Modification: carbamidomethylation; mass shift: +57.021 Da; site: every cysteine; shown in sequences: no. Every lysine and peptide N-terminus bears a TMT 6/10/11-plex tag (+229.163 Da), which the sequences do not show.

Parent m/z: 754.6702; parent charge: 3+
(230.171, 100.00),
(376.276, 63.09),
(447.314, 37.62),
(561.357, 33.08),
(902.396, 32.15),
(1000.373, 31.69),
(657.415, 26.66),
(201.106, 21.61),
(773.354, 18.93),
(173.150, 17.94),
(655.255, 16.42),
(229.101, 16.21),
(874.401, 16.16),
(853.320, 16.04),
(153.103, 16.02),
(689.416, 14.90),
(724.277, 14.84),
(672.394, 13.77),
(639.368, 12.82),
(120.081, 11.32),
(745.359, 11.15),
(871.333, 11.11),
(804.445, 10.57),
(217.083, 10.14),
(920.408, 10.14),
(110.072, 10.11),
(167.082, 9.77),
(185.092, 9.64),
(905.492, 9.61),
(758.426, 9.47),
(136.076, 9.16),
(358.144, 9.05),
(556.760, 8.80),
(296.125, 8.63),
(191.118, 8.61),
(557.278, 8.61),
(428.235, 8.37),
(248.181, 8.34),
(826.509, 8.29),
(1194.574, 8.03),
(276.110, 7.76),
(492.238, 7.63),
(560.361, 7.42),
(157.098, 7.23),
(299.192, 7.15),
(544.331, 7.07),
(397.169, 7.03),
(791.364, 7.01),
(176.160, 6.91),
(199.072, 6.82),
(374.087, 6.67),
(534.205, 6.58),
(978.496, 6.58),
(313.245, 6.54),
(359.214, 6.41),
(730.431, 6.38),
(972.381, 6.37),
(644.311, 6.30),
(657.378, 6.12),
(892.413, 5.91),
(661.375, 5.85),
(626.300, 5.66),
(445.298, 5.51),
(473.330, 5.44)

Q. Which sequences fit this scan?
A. S(ph)EESEEPMETDQNAK - very strong, 99%

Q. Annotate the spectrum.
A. internal-ES-H2O at 199.072; internal-PM-CO at 201.106; internal-ES at 217.083; internal-PM at 229.101; whole tag at 230.171; internal-EPM at 358.144; y1 at 376.276; b1 at 397.169; b2-H3PO4 at 428.235; y2 at 447.314; y3-NH3 at 544.331; b3-H3PO4 at 557.278; y3 at 561.357; b4-H3PO4 at 644.311; b3 at 655.255; y4-NH3 at 672.394; y4 at 689.416; b4-H2O at 724.277; b5-H3PO4 at 773.354; y5 at 804.445; b5-H2O at 853.320; b5 at 871.333; b6-H3PO4 at 902.396; y6 at 905.492; a6 at 972.381; b6 at 1000.373

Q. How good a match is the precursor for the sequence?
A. The calculated m/z comes out at 754.6677, for an error of +3.3 ppm.

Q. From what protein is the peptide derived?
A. Heat shock 70 kDa protein 4 (Hspa4, Q61316), residues 503 to 517.

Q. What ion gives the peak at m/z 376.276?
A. The ion at m/z 376.276 is y1, corresponding to the last residue (K), charge 1+.